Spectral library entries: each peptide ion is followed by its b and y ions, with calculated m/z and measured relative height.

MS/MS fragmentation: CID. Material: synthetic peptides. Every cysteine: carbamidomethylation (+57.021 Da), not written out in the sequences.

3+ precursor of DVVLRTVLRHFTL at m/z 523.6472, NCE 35
pic 215.103 / 14 "b2"; pic 233.150 / 6 "y2"; pic 314.171 / 3 "b3"; pic 380.218 / 3 "y3";
pic 392.240 / 2 "b7^2+"; pic 393.735 / 3 "y6^2+"; pic 443.269 / 2 "y7^2+"; pic 493.793 / 5 "y8^2+";
pic 571.843 / 8 "y9^2+"; pic 595.362 / 24 "b10^2+"; pic 628.385 / 24 "y10^2+"; pic 668.896 / 85 "b11^2+";
pic 673.378 / 5 "y5"; pic 677.919 / 100 "y11^2+"; pic 684.404 / 5 "b6"; pic 719.420 / 47 "b12^2+";
pic 783.472 / 3 "b7"; pic 786.462 / 9 "y6"

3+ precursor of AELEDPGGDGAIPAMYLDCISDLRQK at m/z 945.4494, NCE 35
pic 314.171 / 1 "b3"; pic 443.214 / 2 "b4"; pic 544.357 / 2 "y4"; pic 558.241 / 8 "b5";
pic 705.856 / 1 "y11^2+"; pic 712.315 / 2 "b7"; pic 769.336 / 1 "b8"; pic 855.421 / 16 "y14^2+";
pic 884.363 / 2 "b9"; pic 911.963 / 4 "y15^2+"; pic 975.992 / 12 "y17^2+"; pic 1019.530 / 2 "y8";
pic 1033.506 / 2 "y18^2+"; pic 1062.017 / 8 "y19^2+"; pic 1090.527 / 6 "y20^2+"; pic 1125.506 / 3 "b12";
pic 1139.054 / 100 "y21^2+"; pic 1196.567 / 25 "y22^2+"; pic 1261.089 / 8 "y23^2+"; pic 1317.630 / 3 "y24^2+"

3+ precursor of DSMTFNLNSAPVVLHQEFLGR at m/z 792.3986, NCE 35
pic 435.154 / 6 "b4"; pic 443.730 / 2 "y7^2+"; pic 492.293 / 3 "y4"; pic 500.272 / 3 "y8^2+";
pic 549.806 / 3 "y9^2+"; pic 582.223 / 5 "b5"; pic 599.341 / 3 "y10^2+"; pic 621.336 / 5 "y5";
pic 647.867 / 32 "y11^2+"; pic 683.385 / 13 "y12^2+"; pic 696.266 / 6 "b6"; pic 726.902 / 18 "y13^2+";
pic 749.394 / 6 "y6"; pic 783.923 / 26 "y14^2+"; pic 809.350 / 6 "b7"; pic 840.465 / 40 "y15^2+";
pic 886.453 / 6 "y7"; pic 897.487 / 100 "y16^2+"; pic 923.393 / 6 "b8"; pic 942.451 / 3 "b17^2+";
pic 971.021 / 90 "y17^2+"; pic 999.537 / 6 "y8"; pic 1010.425 / 5 "b9"; pic 1015.986 / 5 "b18^2+";
pic 1021.545 / 58 "y18^2+"; pic 1072.528 / 3 "b19^2+"; pic 1081.462 / 5 "b10"; pic 1087.065 / 10 "y19^2+";
pic 1101.038 / 6 "b20^2+"; pic 1294.727 / 3 "y11"

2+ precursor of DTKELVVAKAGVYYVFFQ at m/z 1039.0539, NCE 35
pic 294.145 / 1 "y2"; pic 441.213 / 12 "y3"; pic 474.219 / 4 "b4"; pic 528.308 / 2 "b10^2+";
pic 540.282 / 6 "y4"; pic 556.819 / 4 "b11^2+"; pic 587.304 / 8 "b5"; pic 646.837 / 1 "y11^2+";
pic 686.372 / 31 "b6"; pic 687.885 / 5 "b13^2+"; pic 696.372 / 1 "y12^2+"; pic 703.345 / 8 "y5";
pic 745.906 / 12 "y13^2+"; pic 769.417 / 8 "b14^2+"; pic 785.440 / 41 "b7"; pic 802.448 / 1 "y14^2+";
pic 818.951 / 28 "b15^2+"; pic 856.477 / 44 "b8"; pic 866.408 / 19 "y6"; pic 866.969 / 7 "y15^2+";
pic 892.485 / 74 "b16^2+"; pic 931.017 / 17 "y16^2+"; pic 965.477 / 7 "y7"; pic 966.019 / 100 "b17^2+";
pic 981.540 / 25 "y17^2+"; pic 984.572 / 22 "b9"; pic 1022.498 / 15 "y8"; pic 1055.609 / 14 "b10";
pic 1093.535 / 11 "y9"; pic 1112.631 / 11 "b11"; pic 1211.699 / 46 "b12"; pic 1221.630 / 24 "y10";
pic 1292.667 / 36 "y11"; pic 1374.763 / 37 "b13"; pic 1391.736 / 30 "y12"; pic 1490.804 / 8 "y13";
pic 1537.826 / 22 "b14"; pic 1603.888 / 5 "y14"; pic 1636.895 / 47 "b15"; pic 1732.931 / 2 "y15";
pic 1783.963 / 10 "b16"; pic 1931.031 / 2 "b17"

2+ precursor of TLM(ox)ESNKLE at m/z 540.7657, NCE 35
pic 215.139 / 18 "b2"; pic 261.145 / 21 "y2"; pic 360.182 / 1 "y6^2+"; pic 362.174 / 8 "b3";
pic 389.239 / 7 "y3"; pic 410.697 / 14 "b7^2+"; pic 433.700 / 100 "y7^2+"; pic 467.239 / 52 "b8^2+";
pic 490.242 / 7 "y8^2+"; pic 491.217 / 15 "b4"; pic 503.282 / 11 "y4"; pic 578.249 / 3 "b5";
pic 590.314 / 16 "y5"; pic 692.292 / 7 "b6"; pic 719.357 / 39 "y6"; pic 820.387 / 41 "b7";
pic 866.392 / 77 "y7"; pic 933.471 / 99 "b8"

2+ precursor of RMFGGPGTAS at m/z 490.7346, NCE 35
pic 177.087 / 13 "y2"; pic 288.149 / 5 "b2"; pic 402.695 / 41 "b8^2+"; pic 432.209 / 15 "y5";
pic 435.217 / 15 "b3"; pic 438.213 / 100 "b9^2+"; pic 546.252 / 13 "y7"; pic 549.260 / 18 "b5";
pic 693.320 / 5 "y8"; pic 703.334 / 8 "b7"; pic 804.382 / 44 "b8"; pic 875.419 / 10 "b9"

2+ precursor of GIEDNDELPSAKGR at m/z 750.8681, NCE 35
pic 232.140 / 4 "y2"; pic 360.235 / 5 "y3"; pic 415.182 / 1 "b4"; pic 429.246 / 1 "y8^2+";
pic 431.272 / 3 "y4"; pic 518.305 / 4 "y5"; pic 529.225 / 1 "b5"; pic 543.781 / 11 "y10^2+";
pic 601.294 / 15 "y11^2+"; pic 615.357 / 100 "y6"; pic 644.252 / 5 "b6"; pic 665.815 / 21 "y12^2+";
pic 722.357 / 4 "y13^2+"; pic 728.441 / 29 "y7"; pic 773.295 / 3 "b7"; pic 857.484 / 24 "y8";
pic 886.379 / 6 "b8"; pic 972.511 / 9 "y9"; pic 1070.464 / 1 "b10"; pic 1086.554 / 6 "y10";
pic 1141.501 / 2 "b11"; pic 1201.581 / 5 "y11"; pic 1269.596 / 2 "b12"; pic 1330.623 / 3 "y12"

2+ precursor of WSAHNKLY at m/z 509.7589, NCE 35
pic 182.081 / 23 "y1"; pic 269.155 / 2 "y4^2+"; pic 274.119 / 7 "b2"; pic 295.165 / 20 "y2";
pic 337.685 / 5 "y5^2+"; pic 345.156 / 3 "b3"; pic 362.680 / 5 "b6^2+"; pic 373.203 / 16 "y6^2+";
pic 416.719 / 4 "y7^2+"; pic 419.222 / 100 "b7^2+"; pic 423.260 / 5 "y3"; pic 482.215 / 15 "b4";
pic 537.303 / 11 "y4"; pic 596.258 / 4 "b5"; pic 674.362 / 14 "y5"; pic 724.353 / 23 "b6";
pic 745.399 / 17 "y6"; pic 832.431 / 8 "y7"; pic 837.437 / 25 "b7"

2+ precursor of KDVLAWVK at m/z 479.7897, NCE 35
pic 147.113 / 6 "y1"; pic 228.644 / 6 "b4^2+"; pic 244.129 / 8 "b2"; pic 246.181 / 6 "y2";
pic 343.198 / 6 "b3"; pic 357.203 / 2 "b6^2+"; pic 432.261 / 13 "y3"; pic 456.282 / 4 "b4";
pic 503.298 / 21 "y4"; pic 527.319 / 6 "b5"; pic 616.382 / 25 "y5"; pic 713.398 / 10 "b6";
pic 715.450 / 38 "y6"; pic 812.466 / 19 "b7"; pic 830.477 / 100 "y7"

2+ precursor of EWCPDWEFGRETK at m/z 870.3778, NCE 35
pic 316.129 / 4 "b2"; pic 476.160 / 17 "b3"; pic 526.762 / 9 "y8^2+"; pic 584.275 / 4 "y9^2+";
pic 590.326 / 17 "y5"; pic 632.801 / 30 "y10^2+"; pic 688.240 / 13 "b5"; pic 712.817 / 74 "y11^2+";
pic 737.394 / 48 "y6"; pic 805.856 / 57 "y12^2+"; pic 1003.361 / 4 "b7"; pic 1052.516 / 96 "y8";
pic 1167.543 / 9 "y9"; pic 1264.596 / 100 "y10"; pic 1424.626 / 4 "y11"; pic 1492.595 / 13 "b11";
pic 1593.643 / 4 "b12"

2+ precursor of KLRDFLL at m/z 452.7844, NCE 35
pic 132.102 / 2 "y1"; pic 245.186 / 4 "y2"; pic 257.161 / 1 "b4^2+"; pic 330.695 / 3 "b5^2+";
pic 387.237 / 100 "b6^2+"; pic 388.737 / 7 "y6^2+"; pic 392.254 / 7 "y3"; pic 398.287 / 3 "b3";
pic 507.281 / 1 "y4"; pic 513.314 / 19 "b4"; pic 660.383 / 4 "b5"; pic 663.382 / 7 "y5";
pic 773.467 / 12 "b6"; pic 776.466 / 13 "y6"

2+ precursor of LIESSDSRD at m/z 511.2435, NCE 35
pic 227.175 / 26 "b2"; pic 290.146 / 1 "y2"; pic 356.218 / 11 "b3"; pic 377.178 / 5 "y3";
pic 398.159 / 8 "y7^2+"; pic 443.250 / 6 "b4"; pic 444.725 / 29 "b8^2+"; pic 454.701 / 18 "y8^2+";
pic 492.205 / 9 "y4"; pic 530.282 / 1 "b5"; pic 579.237 / 10 "y5"; pic 645.309 / 4 "b6";
pic 666.269 / 33 "y6"; pic 795.312 / 100 "y7"; pic 888.442 / 1 "b8"; pic 908.396 / 1 "y8"